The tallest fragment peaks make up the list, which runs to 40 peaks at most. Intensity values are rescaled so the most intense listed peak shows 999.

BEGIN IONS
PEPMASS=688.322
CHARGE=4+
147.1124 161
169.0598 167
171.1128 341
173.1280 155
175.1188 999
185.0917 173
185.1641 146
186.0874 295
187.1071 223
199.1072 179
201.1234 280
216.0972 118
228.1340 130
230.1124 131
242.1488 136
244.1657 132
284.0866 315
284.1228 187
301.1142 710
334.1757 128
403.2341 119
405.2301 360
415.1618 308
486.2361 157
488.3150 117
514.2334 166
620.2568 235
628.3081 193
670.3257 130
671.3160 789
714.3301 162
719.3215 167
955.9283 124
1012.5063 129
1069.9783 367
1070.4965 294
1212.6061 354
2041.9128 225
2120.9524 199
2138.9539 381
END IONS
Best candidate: GQDLPTPDQDNGYHSLEEEHSLLR
Posterior probability: 90%
Modifications: none | Formula: C116H176N34O44 | Calculated monoisotopic mass: 2749.2580 Da | Cleavages seen: 8 of 23 | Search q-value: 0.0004 | Protein: Protein phosphatase 1 regulatory subunit 15B (PPP1R15B, Q5SWA1) | Position in protein: 310-333 | Observed mass: 2749.259 Da | Order taken from the database: G1-Q2, L4-T6, D8-H14, S15-L16, E17-H20, S21-L23
Fragment assignments: 175.1188 is y1+, 301.1142 is b3+, 2138.9539 is y18+, 1069.9783 is y18++, 1212.6061 is y10+, 171.1128 is int. PT-CO, 284.0866 is b3-NH3+, 186.0874 is b2+, 201.1234 is int. SL, 2041.9128 is y17+, 2120.9524 is y18-H2O+, 199.1072 is int. PT, 169.0598 is b2-NH3+, 173.1280 is int. SL-CO, 1012.5063 is y8+, 488.3150 is y4+

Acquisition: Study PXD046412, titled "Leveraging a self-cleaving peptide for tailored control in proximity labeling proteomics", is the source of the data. Organism(s): Homo sapiens. Conditions of this sample: material: cells; extract: streptavidin pull-down of biotinylated proteins. The protease used was trypsin. Recorded on Q Exactive HF. Fragment peaks have been charge-reduced to 1+ wherever their charge could be determined.